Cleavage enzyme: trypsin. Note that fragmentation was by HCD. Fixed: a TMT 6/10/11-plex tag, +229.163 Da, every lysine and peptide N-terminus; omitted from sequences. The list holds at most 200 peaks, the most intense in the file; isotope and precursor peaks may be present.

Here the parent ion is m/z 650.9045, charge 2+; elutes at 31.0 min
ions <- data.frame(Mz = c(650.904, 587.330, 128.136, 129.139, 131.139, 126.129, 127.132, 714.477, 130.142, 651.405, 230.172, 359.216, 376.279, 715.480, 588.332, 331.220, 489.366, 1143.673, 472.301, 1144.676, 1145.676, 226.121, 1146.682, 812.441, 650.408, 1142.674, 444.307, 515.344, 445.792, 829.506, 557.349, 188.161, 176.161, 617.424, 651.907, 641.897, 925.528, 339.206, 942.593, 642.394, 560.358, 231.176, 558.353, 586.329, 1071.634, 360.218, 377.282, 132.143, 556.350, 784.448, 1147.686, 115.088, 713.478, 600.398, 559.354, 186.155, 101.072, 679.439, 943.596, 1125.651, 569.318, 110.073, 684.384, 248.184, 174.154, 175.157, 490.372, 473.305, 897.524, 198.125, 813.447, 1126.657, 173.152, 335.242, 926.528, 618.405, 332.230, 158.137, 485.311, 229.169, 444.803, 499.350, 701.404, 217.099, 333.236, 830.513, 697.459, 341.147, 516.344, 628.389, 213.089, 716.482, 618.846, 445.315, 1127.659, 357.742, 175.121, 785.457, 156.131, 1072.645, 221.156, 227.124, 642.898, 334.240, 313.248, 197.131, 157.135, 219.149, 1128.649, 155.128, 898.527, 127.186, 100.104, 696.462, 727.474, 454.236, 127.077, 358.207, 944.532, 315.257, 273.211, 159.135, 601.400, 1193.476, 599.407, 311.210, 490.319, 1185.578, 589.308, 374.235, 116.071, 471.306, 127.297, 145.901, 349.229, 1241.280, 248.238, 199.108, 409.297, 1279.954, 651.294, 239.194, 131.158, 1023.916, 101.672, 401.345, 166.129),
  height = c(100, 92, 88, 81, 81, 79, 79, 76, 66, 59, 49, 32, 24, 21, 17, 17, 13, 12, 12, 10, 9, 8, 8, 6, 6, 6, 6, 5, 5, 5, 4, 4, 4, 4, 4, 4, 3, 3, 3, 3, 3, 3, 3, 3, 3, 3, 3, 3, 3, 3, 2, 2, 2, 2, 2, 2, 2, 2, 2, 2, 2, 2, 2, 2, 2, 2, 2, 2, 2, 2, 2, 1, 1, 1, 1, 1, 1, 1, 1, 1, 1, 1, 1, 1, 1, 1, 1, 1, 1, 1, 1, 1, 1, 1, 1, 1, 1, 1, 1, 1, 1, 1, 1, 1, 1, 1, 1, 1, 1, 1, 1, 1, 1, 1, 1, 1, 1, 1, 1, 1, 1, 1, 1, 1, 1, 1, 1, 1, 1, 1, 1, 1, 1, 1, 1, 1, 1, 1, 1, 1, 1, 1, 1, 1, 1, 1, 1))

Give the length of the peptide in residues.
7 residues long.

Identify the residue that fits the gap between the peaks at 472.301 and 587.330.
The residue mass of aspartate (D) is 115.027, which matches the gap of 115.029.

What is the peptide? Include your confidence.
ELDPQLK [firm, 99%]

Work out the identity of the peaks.
376.279: y_1+
489.366: y_2+
617.424: y_3+
714.477: y_4+
357.742: y_4++
829.506: y_5+
942.593: y_6+
359.216: b_1+
472.301: b_2+
587.330: b_3+
684.384: b_4+
812.441: b_5+
925.528: b_6+
600.398: y_3-NH3+
349.229: y_4-NH3++
569.318: b_3-H2O+
331.220: a_1+
444.307: a_2+
784.448: a_5+
641.897: prec-H2O++
650.904: prec++
198.125: PQ-CO internal
213.089: DP internal
226.121: PQ internal
339.206: PQL internal
341.147: DPQ internal
454.236: LDPQ internal
101.072: Imm-Q
230.172: intact tag
126.129: tag reporter
127.132: tag reporter
128.136: tag reporter
129.139: tag reporter
130.142: tag reporter
131.139: tag reporter
132.143: tag reporter iso1
227.124: PQ internal iso1
231.176: intact tag iso1
360.218: b_1+ iso1
377.282: y_1+ iso1
445.315: a_2+ iso1
473.305: b_2+ iso1
490.372: y_2+ iso1
588.332: b_3+ iso1
601.400: y_3-NH3+ iso1
642.394: prec-H2O++ iso1
642.898: prec-H2O++ iso2
651.405: prec++ iso1
651.907: prec++ iso2
715.480: y_4+ iso1
716.482: y_4+ iso2
785.457: a_5+ iso1
813.447: b_5+ iso1
830.513: y_5+ iso1
926.528: b_6+ iso1
943.596: y_6+ iso1

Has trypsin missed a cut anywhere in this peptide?
It has none.

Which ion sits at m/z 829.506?
That's y_5+ at m/z 829.506, in other words the last 5 residues (DPQLK), charge 1+.